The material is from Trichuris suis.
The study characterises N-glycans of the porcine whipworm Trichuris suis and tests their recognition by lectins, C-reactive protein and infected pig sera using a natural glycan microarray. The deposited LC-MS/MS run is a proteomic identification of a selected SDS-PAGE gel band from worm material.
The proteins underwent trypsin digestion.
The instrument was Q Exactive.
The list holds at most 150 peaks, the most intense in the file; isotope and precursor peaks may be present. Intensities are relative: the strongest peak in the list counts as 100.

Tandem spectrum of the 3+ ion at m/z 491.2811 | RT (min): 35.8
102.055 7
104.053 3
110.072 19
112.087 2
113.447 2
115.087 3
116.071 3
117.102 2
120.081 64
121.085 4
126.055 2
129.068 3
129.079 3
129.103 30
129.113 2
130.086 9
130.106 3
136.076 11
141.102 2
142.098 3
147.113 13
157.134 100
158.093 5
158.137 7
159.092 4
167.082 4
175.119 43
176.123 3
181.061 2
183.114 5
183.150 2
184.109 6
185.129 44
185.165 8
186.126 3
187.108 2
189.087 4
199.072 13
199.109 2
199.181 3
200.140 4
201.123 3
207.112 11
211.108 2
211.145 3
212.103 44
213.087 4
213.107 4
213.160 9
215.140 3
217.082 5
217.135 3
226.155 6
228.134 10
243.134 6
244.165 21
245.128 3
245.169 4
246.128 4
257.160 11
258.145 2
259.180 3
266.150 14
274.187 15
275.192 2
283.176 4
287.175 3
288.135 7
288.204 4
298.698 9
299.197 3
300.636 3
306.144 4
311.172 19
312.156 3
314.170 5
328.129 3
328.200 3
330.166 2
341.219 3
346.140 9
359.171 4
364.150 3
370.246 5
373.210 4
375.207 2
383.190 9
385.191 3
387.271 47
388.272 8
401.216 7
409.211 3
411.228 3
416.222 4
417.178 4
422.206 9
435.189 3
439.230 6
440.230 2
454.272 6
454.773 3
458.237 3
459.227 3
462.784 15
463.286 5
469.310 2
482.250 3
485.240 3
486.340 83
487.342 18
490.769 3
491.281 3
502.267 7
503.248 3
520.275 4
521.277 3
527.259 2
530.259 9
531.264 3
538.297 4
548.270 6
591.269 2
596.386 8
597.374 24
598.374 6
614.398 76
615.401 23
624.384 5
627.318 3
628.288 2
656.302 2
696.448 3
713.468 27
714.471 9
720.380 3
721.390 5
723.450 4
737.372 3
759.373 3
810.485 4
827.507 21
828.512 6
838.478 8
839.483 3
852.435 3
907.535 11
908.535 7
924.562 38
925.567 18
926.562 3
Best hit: ALESFPNVQVLVR
Estimated confidence: near certain, 99%
Modified residues: none; Share of listed intensity explained: 73%; Bond coverage: 10 of 12; Neutral mass: 1470.821 Da; Order not shown by the fragments: A1-L2, S4-F5
Peak assignments: y1 175.119 | y2 274.187 | y3 387.271 | y4 486.340 | y5 614.398 | y6 713.468 | y7 827.507 | y8 924.562 | y8²⁺ 462.784 | b2 185.129 | b3 314.170 | b5 548.270 | b7 759.373 | y1-NH3 158.093 | y2-NH3 257.160 | y3-NH3 370.246 | y4-NH3 469.310 | y5-NH3 597.374 | y7-NH3 810.485 | y8-NH3 907.535 | y8-NH3²⁺ 454.272 | b4-H2O 383.190 | b5-H2O 530.259 | b6-H2O 627.318 | a2 157.134 | a5 520.275 | parent³⁺ 491.281 | internal PN-CO 184.109 | internal VL-CO 185.165 | internal ES-CO 189.087 | internal ES-H2O 199.072 | internal VQ-CO 200.140 | internal PN 212.103 | internal VL 213.160 | internal LE-CO 215.140 | internal ES 217.082 | internal FP-CO 217.135 | internal VQ 228.134 | internal LE 243.134 | internal FP 245.128 | internal PNV 311.172 | internal LES-H2O 312.156 | internal LES 330.166 | internal QVL 341.219 | internal ESF-H2O 346.140 | internal FPN 359.171 | internal ESF 364.150 | internal PNVQ 439.230 | internal FPNV 458.237 | internal PNVQV 538.297 | imm. E 102.055 | imm. R-NH3 112.087 | imm. F 120.081 | imm. R 129.113 | imm. F 13C 121.085 | a2 13C 158.137 | y1 13C 176.123 | internal PN 13C 213.107 | y2 13C 275.192 | y3 13C 388.272 | internal PNVQ 13C 440.230 | y8-NH3²⁺ 13C 454.773 | y8²⁺ 13C 463.286 | y4 13C 487.342 | b5-H2O 13C 531.264 | y5-NH3 13C 598.374 | y5 13C 615.401 | y6 13C 714.471 | y7 13C 828.512 | y8-NH3 13C 908.535 | y8 13C 925.567 | y8 13C2 926.562